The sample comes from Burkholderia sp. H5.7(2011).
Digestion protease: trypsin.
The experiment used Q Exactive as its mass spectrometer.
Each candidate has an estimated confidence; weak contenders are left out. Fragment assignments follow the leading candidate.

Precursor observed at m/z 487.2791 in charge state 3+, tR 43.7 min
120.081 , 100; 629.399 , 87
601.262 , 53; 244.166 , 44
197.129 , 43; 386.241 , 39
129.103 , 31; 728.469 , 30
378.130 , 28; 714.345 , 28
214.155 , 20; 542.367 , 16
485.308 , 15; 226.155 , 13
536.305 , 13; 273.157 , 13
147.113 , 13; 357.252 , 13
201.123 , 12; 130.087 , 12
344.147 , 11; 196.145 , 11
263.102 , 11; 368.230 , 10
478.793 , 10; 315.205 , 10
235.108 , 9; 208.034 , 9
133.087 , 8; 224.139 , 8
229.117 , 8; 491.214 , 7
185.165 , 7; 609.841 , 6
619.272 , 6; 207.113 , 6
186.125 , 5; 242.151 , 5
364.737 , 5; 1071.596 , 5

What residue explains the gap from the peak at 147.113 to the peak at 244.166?
Here the gap is 97.053, a match for proline (P) with its residue mass of 97.053.

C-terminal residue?
Residue: lysine (K).

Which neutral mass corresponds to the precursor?
By the relation M = (m/z − 1.00728) × 3, M is 1458.815 Da.

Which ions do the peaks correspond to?
* 120.081 = imm F
* 629.399 = y6
* 601.262 = b5-H2O
* 244.166 = y2
* 386.241 = SGKL internal
* 129.103 = y1-H2O
* 728.469 = y7
* 378.130 = FDD internal
* 714.345 = b6-H2O
* 214.155 = a2
* 542.367 = y5
* 226.155 = y2-H2O
* 536.305 = y10^2
* 273.157 = SGK internal
* 147.113 = y1
* 357.252 = y3
* 201.123 = DL-CO internal
* 130.087 = y1-NH3
* 344.147 = DDL internal
* 263.102 = FD internal
* 478.793 = y9^2
* 315.205 = y6^2
* 235.108 = FD-CO internal
* 224.139 = b2-H2O
* 229.117 = DL internal
* 491.214 = LFDD internal
* 609.841 = y11^2
* 619.272 = b5
* 186.125 = GK internal
* 242.151 = b2
* 364.737 = y7^2
* 1071.596 = y10

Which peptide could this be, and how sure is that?
QLFDDLVSGKLPK (prob. 0.99)

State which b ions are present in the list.
b2 and b5.

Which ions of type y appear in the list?
y1, y2, y3, y5, y6, y7, y9, y10 and y11.

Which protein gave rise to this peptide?
TetR/AcrR family transcriptional regulator (JAO13_18125, A0A8I1AP57, Burkholderia cepacia), residues 207 to 219; number of other genes with the same peptide: 7.